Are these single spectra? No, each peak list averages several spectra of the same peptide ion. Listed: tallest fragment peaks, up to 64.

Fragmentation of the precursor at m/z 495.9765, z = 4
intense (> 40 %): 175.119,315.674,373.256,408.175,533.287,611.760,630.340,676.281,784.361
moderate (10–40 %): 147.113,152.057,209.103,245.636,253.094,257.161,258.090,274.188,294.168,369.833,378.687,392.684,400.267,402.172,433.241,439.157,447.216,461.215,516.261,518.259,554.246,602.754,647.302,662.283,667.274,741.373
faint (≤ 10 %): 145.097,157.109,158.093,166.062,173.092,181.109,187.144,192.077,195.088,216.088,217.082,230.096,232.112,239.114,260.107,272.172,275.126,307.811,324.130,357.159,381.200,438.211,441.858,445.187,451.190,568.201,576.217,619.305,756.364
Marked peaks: 157.109 -> y1-H2O; 158.093 -> y1-NH3; 175.119 -> y1; 181.109 -> internal HA-CO; 209.103 -> internal HA; 230.096 -> internal PC(cam)-CO; 232.112 -> internal C(cam)V-CO; 257.161 -> y2-NH3; 258.090 -> internal PC(cam); 260.107 -> internal C(cam)V; 274.188 -> y2; 275.126 -> internal HH; 294.168 -> b2; 307.811 -> b7+++; 315.674 -> y5++; 324.130 -> internal HAD; 357.159 -> internal PC(cam)V; 369.833 -> b9+++; 373.256 -> y3; 381.200 -> b3; 392.684 -> b6++; 408.175 -> b10+++; 439.157 -> internal HADD; 451.190 -> b11+++; 461.215 -> b7++; 516.261 -> y4-NH3; 518.259 -> b4; 533.287 -> y4; 554.246 -> b9++; 602.754 -> b10-H2O++; 611.760 -> b10++; 619.305 -> a5; 630.340 -> y5; 647.302 -> b5; 667.274 -> b11-H2O++; 676.281 -> b11++; 741.373 -> y6-H2O; 756.364 -> a6; 784.361 -> b6
Leading candidate: RHSHEHHADDEPC(cam)VVR
Confidence in the match: 99%
Modified residues: carbamidomethylation on C13; Molecular formula: C80H121N31O27S; Share of listed intensity explained: 79%; Bond coverage: 13 of 15; Protein: Glutamate--tRNA ligase (gltX, P04805); Residues: 126-141; Species: Escherichia coli

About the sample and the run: Sample species: Escherichia coli. Peptide fragmentation: HCD.